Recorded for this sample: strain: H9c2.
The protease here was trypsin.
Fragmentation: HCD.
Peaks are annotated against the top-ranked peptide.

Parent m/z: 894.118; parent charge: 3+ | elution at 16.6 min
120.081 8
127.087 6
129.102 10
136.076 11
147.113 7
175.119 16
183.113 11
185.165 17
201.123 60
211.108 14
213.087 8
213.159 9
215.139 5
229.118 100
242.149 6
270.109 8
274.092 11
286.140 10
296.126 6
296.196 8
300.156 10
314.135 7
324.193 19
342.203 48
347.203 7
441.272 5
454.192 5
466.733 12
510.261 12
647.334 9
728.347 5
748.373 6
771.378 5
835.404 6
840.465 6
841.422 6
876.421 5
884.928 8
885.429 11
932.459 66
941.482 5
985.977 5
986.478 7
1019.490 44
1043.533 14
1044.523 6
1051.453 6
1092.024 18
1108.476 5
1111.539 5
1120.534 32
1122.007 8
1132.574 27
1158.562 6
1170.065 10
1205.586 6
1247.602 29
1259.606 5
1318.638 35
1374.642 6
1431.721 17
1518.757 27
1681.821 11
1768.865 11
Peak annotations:
y1: 175.119
y3: 347.203
y4: 510.261
y5: 647.334
y6: 748.373
y7: 835.404
y8: 932.459
y8++: 466.733
y9: 1019.490
y10: 1132.574
y11: 1247.602
y12: 1318.638
y13: 1431.721
y14: 1518.757
y15: 1681.821
y15++: 841.422
y16: 1768.865
y16++: 884.928
y18++: 985.977
y20++: 1092.024
y21++: 1120.534
y22++: 1170.065
b2: 229.118
b3: 342.203
b4: 441.272
y16-NH3++: 876.421
b2-H2O: 211.108
b3-H2O: 324.193
b22-H2O++: 1158.562
a2: 201.123
internal VI-CO: 185.165
internal PD: 213.087
internal VI: 213.159
internal GPD: 270.109
internal PST: 286.140
internal PDT-H2O: 296.126
internal LAD: 300.156
internal PDT: 314.135
immonium Y: 136.076
y16++ iso1: 885.429
y18++ iso1: 986.478
Best match: EVIVGPDTTSYSLADLSPSTHYTAR (prob. 0.90)
Modified residues: none; Formula: C117H182N30O42; Intensity explained: 83%; Cleavages seen: 20 of 24; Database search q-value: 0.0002; Neutral mass: 2679.332 Da; Order not fixed by the main ion series: E1-V2, P6-D7, T23-A24